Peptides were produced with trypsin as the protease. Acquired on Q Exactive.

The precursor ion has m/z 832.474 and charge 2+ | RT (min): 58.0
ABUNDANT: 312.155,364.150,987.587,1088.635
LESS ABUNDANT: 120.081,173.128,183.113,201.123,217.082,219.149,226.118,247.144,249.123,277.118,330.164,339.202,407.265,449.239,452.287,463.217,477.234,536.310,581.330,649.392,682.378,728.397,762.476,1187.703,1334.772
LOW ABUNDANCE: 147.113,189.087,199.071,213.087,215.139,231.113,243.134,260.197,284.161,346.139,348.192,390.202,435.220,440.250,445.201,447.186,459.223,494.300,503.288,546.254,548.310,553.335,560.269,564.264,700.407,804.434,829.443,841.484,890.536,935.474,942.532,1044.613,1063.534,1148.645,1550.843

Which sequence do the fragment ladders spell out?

From precursor m/z 832.474 and charge 2+, the neutral mass comes to 1662.933 Da.

The y ladder begins at 19.018 (water plus a proton) and is read from the C-terminus:
y1 147.113: +128.095 = K
y2 260.197: +113.084 = L/I
y3 407.265: +147.068 = F
y4 536.310: +129.045 = E
y5 649.392: +113.082 = L/I
y6 762.476: +113.084 = L/I
y7 890.536: +128.060 = Q
y8 987.587: +97.051 = P
y9 1088.635: +101.048 = T
y10 1187.703: +99.068 = V
y11 1334.772: +147.069 = F
y13 1550.843: +216.071 = a gap, perhaps D + T, or E + S
Gap between the last y ion and the whole peptide (MH+): 113.10 = L/I

b ladder from the N-terminus, baseline proton = 1.007:
b2 201.123: +200.116 = a gap, perhaps L/I + S, or T + V
b3 330.164: +129.041 = E
b4 477.234: +147.070 = F

Joining the ladders at b 201.123 and y 1550.843: 87.02 = S

The matching peptide is ISEFVTPQLLEFLK; 1662.923 Da is its calculated mass. Telling L from I takes more than these masses.

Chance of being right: 90%
What each peak is:
120.081	imm F
147.113	y1
173.128	a2
183.113	b2-H2O
189.087	int. SE-CO
199.071	int. SE-H2O
201.123	b2
215.139	int. LE-CO
217.082	int. SE
219.149	int. FV-CO
226.118	int. PQ
243.134	int. LE
247.144	int. FV
249.123	int. EF-CO
260.197	y2
277.118	int. EF
312.155	b3-H2O
330.164	b3
339.202	int. PQL
346.139	int. SEF-H2O
348.192	int. FVT
364.150	int. SEF
390.202	int. LEF
407.265	y3
440.250	int. TPQL
449.239	a4
452.287	int. PQLL
459.223	b4-H2O
463.217	int. SEFV
477.234	b4
494.300	y8^2+
503.288	int. LLEF
536.310	y4
581.330	int. PQLLE
649.392	y5
728.397	int. PQLLEF
762.476	y6
890.536	y7
987.587	y8
1088.635	y9
1187.703	y10
1334.772	y11
1550.843	y13